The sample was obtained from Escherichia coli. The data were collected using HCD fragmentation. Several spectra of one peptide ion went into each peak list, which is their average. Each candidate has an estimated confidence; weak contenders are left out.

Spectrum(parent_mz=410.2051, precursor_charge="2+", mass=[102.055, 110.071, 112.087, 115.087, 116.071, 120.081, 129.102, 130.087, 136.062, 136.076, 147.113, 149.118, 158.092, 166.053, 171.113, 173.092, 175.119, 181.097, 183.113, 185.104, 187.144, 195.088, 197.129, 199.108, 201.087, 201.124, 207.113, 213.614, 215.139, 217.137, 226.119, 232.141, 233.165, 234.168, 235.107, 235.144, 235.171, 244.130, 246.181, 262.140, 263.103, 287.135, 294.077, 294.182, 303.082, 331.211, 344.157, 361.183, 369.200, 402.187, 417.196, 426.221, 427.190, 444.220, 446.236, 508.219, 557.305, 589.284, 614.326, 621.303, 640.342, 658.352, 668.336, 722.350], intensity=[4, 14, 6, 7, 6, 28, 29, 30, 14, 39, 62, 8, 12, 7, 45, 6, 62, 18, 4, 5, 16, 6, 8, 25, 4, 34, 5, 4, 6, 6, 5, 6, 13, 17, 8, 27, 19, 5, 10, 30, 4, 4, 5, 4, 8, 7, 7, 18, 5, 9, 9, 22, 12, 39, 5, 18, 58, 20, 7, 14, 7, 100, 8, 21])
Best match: PTIM[Oxidation]GER
Confidence in the match: 99%
PTMs: oxidation on M4 | Protein: Methionine aminopeptidase (map, P0AE18) | Position in protein: 118-124 | Organism: Escherichia coli
Ions assigned:
175.119	y1
361.183	y3
508.219	y4
621.303	y5
722.350	y6
199.108	b2
158.092	y1-NH3
287.135	y2-NH3
344.157	y3-NH3
444.220	y4-CH4SO
557.305	y5-CH4SO
658.352	y6-CH4SO
181.097	b2-H2O
294.182	b3-H2O
171.113	a2
102.055	Imm-E
112.087	Imm-R-NH3